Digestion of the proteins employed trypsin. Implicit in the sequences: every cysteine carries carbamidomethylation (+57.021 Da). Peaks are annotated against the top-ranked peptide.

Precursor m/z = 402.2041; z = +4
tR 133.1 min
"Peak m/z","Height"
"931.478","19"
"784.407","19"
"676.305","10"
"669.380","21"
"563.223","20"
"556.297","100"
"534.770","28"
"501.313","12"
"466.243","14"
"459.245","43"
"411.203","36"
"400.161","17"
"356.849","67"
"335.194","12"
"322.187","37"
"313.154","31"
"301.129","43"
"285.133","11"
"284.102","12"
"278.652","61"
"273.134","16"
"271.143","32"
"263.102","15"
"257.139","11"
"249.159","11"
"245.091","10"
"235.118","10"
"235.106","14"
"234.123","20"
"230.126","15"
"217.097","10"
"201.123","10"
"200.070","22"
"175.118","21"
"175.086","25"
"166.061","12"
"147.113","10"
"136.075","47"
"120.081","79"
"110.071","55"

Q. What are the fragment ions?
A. 110.071 H immonium; 120.081 F immonium; 136.075 Y immonium; 175.118 y1; 230.126 y3++; 234.123 a2; 235.106 int. FD-CO; 235.118 int. PH; 245.091 b2-NH3; 257.139 int. HF-CO; 263.102 int. FD; 273.134 int. YH-CO; 278.652 y4++; 285.133 int. HF; 301.129 int. YH; 322.187 y2; 335.194 y5++; 356.849 y8+++; 400.161 int. HFD; 411.203 y9+++; 459.245 y3; 466.243 y7++; 534.770 y8++; 556.297 y4; 563.223 int. YHFD; 669.380 y5; 784.407 y6; 931.478 y7

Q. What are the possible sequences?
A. NFIYHFDIPHFR [0.99]

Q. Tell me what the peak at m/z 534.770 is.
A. m/z 534.770 corresponds to y8++, i.e. the last 8 residues (HFDIPHFR), charge 2+.

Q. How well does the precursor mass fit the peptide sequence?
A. -1.0 ppm, based on a calculated m/z of 402.2045.

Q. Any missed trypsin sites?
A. Zero missed sites.